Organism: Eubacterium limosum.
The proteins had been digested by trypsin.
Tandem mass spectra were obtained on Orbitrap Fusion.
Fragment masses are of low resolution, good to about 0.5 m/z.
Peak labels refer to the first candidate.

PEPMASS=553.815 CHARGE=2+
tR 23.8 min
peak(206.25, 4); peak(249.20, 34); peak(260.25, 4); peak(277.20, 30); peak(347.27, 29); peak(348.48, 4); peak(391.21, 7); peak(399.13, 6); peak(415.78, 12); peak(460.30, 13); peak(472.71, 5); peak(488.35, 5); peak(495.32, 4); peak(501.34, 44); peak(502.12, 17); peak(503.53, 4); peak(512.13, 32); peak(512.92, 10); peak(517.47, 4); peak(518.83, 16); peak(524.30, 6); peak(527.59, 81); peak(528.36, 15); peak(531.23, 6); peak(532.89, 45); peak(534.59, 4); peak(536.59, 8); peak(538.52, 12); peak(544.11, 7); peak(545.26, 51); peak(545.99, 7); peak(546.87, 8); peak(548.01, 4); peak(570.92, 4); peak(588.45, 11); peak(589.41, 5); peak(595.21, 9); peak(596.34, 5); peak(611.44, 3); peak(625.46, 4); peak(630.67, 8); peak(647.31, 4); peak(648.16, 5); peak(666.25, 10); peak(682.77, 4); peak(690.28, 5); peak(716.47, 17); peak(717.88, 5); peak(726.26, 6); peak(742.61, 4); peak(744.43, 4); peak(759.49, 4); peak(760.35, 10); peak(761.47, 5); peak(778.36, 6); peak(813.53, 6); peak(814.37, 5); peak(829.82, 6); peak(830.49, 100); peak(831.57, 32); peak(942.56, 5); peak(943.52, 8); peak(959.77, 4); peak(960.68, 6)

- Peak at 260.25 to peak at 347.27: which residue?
  Spacing 87.02 -> serine (S), residue mass 87.03.

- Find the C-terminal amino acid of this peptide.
  That is lysine (K).

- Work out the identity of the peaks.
    249.20 a2
  260.25 y2
  277.20 b2
  347.27 y3
  391.21 b3
  415.78 y7(2+)
  460.30 y4
  501.34 b4-H2O
  545.26 precursor-H2O(2+)
  588.45 y5
  589.41 y5 13C
  647.31 b5
  716.47 y6
  760.35 b6
  761.47 b6 13C
  813.53 y7-NH3
  830.49 y7
  831.57 y7 13C
  942.56 b8-H2O
  943.52 y8 or b8-NH3
  960.68 b8

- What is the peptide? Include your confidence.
  YLNQQISIK
Chance of being right: 99%

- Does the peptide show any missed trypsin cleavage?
  Zero.

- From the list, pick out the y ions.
  y2, y3, y4, y5, y6 and y7.

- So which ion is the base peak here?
  The ion at m/z 830.49 is y7, corresponding to the last 7 residues (NQQISIK), charge 1+.